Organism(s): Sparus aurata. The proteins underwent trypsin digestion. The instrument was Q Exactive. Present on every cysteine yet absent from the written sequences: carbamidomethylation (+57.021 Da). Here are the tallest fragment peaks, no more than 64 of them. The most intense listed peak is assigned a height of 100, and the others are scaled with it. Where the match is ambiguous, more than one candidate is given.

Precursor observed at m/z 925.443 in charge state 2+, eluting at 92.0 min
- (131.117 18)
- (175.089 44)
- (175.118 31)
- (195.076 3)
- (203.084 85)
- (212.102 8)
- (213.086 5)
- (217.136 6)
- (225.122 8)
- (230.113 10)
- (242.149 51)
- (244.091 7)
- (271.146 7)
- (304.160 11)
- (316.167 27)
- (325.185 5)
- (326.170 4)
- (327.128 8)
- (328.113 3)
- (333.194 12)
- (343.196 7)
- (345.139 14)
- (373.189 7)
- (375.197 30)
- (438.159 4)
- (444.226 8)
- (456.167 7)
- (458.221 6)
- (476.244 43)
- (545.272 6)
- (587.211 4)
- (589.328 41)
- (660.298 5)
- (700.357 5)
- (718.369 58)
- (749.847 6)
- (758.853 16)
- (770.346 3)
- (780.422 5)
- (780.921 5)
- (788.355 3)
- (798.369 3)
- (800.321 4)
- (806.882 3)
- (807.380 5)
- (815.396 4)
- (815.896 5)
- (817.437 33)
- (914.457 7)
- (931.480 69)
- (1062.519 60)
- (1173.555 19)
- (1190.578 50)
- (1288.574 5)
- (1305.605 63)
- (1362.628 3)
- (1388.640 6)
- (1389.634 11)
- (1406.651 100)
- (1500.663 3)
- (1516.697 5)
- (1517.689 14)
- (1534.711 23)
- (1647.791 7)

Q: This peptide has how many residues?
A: 16 residues in total.

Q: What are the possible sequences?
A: AMLQTDQMNVELTAER
Assignment confidence: very high

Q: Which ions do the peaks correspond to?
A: y1 +R = 175.118; y2 +E = 304.160; y3 +A = 375.197; y4 +T = 476.244; y5 +L = 589.328; y6 +E = 718.369; y7 +V = 817.437; y8 +N = 931.480; y9 +M = 1062.519; y10 +Q = 1190.578; y11 +D = 1305.605; y12 +T = 1406.651; y13 +Q = 1534.711; y14 +L = 1647.791; b2 +AM = 203.084; b3 +L = 316.167; b4 +Q = 444.226; b5 +T = 545.272; b6 +D = 660.298; b7 +Q = 788.355; y6-H2O = 700.357; y8-NH3 = 914.457; y10-NH3 = 1173.555; y11-NH3 = 1288.574; y12-H2O = 1388.640; y12-NH3 = 1389.634; y13-H2O = 1516.697; y13-NH3 = 1517.689; y13-H2O(2+) = 758.853; y14-H2O(2+) = 815.396; b7-H2O = 770.346; a2 = 175.089; int(QT-H2O) = 212.102; int(QT) = 230.113; int(LQ) = 242.149; int(DQ) = 244.091; int(LQT-H2O) = 325.185; int(QTD-H2O) = 327.128; int(LQT) = 343.196; int(QTD) = 345.139; int(MLQ) = 373.189; int(LQTD) = 458.221; y14-H2O(2+)+i = 815.896

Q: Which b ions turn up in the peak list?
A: b2, b3, b4, b5, b6 and b7.